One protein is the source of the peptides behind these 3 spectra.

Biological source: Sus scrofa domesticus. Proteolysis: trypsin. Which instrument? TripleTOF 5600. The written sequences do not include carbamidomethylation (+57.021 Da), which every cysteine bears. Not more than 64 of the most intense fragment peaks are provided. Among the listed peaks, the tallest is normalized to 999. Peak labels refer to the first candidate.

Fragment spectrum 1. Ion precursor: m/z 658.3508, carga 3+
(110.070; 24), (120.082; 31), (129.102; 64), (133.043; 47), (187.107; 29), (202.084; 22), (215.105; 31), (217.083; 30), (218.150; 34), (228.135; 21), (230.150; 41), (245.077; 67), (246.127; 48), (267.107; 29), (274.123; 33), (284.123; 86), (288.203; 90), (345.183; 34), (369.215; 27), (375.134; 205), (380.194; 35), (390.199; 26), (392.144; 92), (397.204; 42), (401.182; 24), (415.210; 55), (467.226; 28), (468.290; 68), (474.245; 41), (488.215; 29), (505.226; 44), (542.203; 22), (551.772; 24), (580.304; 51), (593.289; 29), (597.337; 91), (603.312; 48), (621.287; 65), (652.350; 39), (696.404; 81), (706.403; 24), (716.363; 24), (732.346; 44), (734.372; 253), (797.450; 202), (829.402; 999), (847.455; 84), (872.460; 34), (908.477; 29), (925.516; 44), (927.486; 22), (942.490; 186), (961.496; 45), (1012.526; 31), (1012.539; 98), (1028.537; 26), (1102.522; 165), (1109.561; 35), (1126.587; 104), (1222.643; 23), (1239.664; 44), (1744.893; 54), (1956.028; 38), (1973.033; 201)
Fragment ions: imm H (110.070), imm F (120.082), y1-H2O (129.102), y2 (218.150), b2 (230.150), b3 (345.183), int EHI (380.194), int DEF (392.144), int TVEH (467.226), y4 (468.290), int DEFL (505.226), y5-NH3 (580.304), a5 (593.289), y5 (597.337), b5 (621.287), parent-H2O+++ (652.350), y6 (696.404), b6-H2O (716.363), b6 (734.372), y7 (797.450), b7 (847.455), y15++ (872.460), y8-NH3 (908.477), y8 (925.516), y16-H2O++ (927.486), b8 (961.496), y9 (1012.539), y10-NH3 (1109.561), y10 (1126.587), y11-NH3 (1222.643), y11 (1239.664), parent (1973.033)
Assignment: TKDEFLINSQTVEHIAK (99%)

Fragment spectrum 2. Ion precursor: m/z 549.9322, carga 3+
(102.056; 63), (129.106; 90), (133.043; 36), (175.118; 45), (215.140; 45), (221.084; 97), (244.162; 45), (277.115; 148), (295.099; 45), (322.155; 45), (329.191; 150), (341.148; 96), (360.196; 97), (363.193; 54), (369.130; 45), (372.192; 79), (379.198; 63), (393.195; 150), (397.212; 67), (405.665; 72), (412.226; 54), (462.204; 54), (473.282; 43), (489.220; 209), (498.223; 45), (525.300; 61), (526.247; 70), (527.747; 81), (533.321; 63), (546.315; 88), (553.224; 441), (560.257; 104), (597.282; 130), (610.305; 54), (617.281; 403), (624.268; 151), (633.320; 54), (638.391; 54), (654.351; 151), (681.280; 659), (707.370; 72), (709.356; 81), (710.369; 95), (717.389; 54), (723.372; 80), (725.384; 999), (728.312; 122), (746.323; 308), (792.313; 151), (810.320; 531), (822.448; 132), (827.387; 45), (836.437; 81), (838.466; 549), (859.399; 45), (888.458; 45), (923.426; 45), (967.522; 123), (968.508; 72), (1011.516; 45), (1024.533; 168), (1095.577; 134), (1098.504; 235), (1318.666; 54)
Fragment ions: imm E (102.056), imm C(cam) (133.043), y1 (175.118), y4++ (277.115), y2 (322.155), y6++ (341.148), b7++ (363.193), y3 (393.195), y7++ (405.665), y8++ (462.204), y9-NH3++ (489.220), b5 (525.300), y4 (553.224), y6-CH4SO (617.281), y5 (624.268), b6 (654.351), y6 (681.280), b7-H2O (707.370), b7 (725.384), y7-CH4SO (746.323), y7-H2O (792.313), y7 (810.320), b8 (838.466), y8 (923.426), b9 (967.522), b10 (1024.533), b11 (1095.577)
Assignment: KPGLEEAIEGACAM(ox)R (99%)

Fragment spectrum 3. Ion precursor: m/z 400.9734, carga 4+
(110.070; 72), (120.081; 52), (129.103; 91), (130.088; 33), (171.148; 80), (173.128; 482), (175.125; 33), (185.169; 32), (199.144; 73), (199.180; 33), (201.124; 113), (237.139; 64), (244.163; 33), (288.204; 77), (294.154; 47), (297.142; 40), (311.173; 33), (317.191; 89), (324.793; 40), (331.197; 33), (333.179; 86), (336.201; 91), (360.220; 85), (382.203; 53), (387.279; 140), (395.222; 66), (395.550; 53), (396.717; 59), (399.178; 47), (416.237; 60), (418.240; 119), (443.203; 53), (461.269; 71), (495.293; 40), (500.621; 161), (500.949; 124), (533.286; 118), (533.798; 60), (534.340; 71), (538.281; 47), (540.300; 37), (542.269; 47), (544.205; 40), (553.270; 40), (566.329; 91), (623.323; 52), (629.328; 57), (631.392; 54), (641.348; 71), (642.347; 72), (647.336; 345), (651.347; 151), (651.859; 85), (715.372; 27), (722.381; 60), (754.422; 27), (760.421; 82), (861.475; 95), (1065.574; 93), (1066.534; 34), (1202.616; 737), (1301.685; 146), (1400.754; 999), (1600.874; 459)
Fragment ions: imm H (110.070), imm F (120.081), y1-H2O (129.103), y1-NH3 (130.088), int VV-CO (171.148), a2 (173.128), int VV (199.144), b2 (201.124), int VHG (294.154), y3 (333.179), int VVH (336.201), parent-NH3++++ (396.717), int HGFT (443.203), y4 (461.269), y10++ (533.286), y6-H2O (629.328), y12-H2O++ (642.347), y6 (647.336), y12++ (651.347), y7 (760.421), y8 (861.475), y11 (1202.616), y12 (1301.685), y13 (1400.754), parent (1600.874)
Assignment: TVVVHGFTLGEKGEK (99%)

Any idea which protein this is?
Isoleucine--tRNA ligase, mitochondrial (IARS2, A0A0B8RZH4).

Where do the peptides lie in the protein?
TKDEFLINSQTVEHIAK (467-483), TVVVHGFTLGEKGEK (578-592), KPGLEEAIEGACAMR (800-814).

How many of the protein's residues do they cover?
Residues covered: 47; residues in the protein: 940; coverage: 5%.